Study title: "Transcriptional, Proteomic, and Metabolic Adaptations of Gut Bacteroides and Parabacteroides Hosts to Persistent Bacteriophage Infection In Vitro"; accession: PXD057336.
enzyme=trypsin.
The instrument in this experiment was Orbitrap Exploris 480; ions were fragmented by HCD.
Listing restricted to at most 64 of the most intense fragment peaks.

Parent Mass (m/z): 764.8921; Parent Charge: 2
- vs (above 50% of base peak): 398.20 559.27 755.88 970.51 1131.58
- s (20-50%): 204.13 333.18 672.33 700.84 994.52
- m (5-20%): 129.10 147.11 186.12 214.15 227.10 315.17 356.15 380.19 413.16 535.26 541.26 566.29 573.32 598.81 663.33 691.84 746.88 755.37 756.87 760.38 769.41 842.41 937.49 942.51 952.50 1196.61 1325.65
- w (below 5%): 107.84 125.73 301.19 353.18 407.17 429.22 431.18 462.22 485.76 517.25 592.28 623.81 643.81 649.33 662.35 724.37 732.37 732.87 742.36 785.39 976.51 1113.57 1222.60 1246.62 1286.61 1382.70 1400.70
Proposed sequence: KGPN(+0.98)HGPAPIPEEGK
Estimated confidence: near certain, 99%
Mods: deamidation on N4
Molecular formula: C67H105N19O22
Monoisotopic mass: 1527.7682 Da
Cleavages seen: 13 of 14
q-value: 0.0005
Precursor neutral mass: 1527.770 Da
Order not shown by the fragments: P7-A8
Fragment assignments: y5 = 559.27 | parent-H2O 2+ = 755.88 | b4 = 398.20 | b10 = 970.51 | y11 = 1131.58 | y14 2+ = 700.84 | y13 2+ = 672.33 | y10 = 994.52 | y2 = 204.13 | y3 = 333.18 | y7 = 769.41 | b10-H2O = 952.50 | b8 = 760.38 | b13 2+ = 663.33 | y1-H2O = 129.10 | b13 = 1325.65 | b5 = 535.26 | int PEE = 356.15 | y9 = 937.49 | b14 2+ = 691.84 | b12 = 1196.61 | y3-H2O = 315.17 | y5-H2O = 541.26 | b4-H2O = 380.19 | y11 2+ = 566.29 | y1 = 147.11 | int PEEG = 413.16 | b12 2+ = 598.81 | int PE = 227.10 | b2 = 186.12 | y10-H2O = 976.51 | b6 = 592.28 | b5-H2O = 517.25 | y12 = 1246.62 | b8-H2O = 742.36 | y4 = 462.22 | b9 2+ = 429.22 | b10 2+ = 485.76 | y11-H2O = 1113.57 | int GPN(+0.98)H = 407.17 | y12 2+ = 623.81